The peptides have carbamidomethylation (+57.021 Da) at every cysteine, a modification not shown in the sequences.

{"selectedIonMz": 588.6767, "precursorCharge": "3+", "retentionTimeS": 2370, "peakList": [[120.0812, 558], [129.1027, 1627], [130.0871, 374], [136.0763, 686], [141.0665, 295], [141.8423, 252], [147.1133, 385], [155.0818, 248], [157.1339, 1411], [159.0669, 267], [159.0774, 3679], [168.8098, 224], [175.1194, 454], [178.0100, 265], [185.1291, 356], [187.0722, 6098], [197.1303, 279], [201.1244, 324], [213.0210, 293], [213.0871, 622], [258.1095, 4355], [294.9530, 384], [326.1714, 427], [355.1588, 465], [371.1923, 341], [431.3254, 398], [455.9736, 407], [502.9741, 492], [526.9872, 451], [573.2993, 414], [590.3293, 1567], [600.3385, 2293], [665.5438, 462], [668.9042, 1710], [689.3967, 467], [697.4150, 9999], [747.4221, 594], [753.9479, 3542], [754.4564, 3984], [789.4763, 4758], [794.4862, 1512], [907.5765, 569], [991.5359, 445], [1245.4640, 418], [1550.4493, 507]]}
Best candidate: DAALGPIRELKPEQVK (90%)
Calculated monoisotopic mass: 1762.9941 Da
Explained intensity: 64%
Backbone bonds with an ion: 6 of 15
Peak identities: 697.4150 = y12^2+; 187.0722 = b2; 789.4763 = y14^2+; 258.1095 = b3; 159.0774 = a2; 600.3385 = y5; 668.9042 = y11^2+; 129.1027 = y1-H2O; 157.1339 = int(AL-CO); 502.9741 = y13^3+; 147.1133 = y1; 130.0871 = y1-NH3; 185.1291 = int(AL); 371.1923 = b4; 155.0818 = int(GP)

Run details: The sample originates from Homo sapiens. Proteins were proteolysed with trypsin. Fragmentation mode: HCD.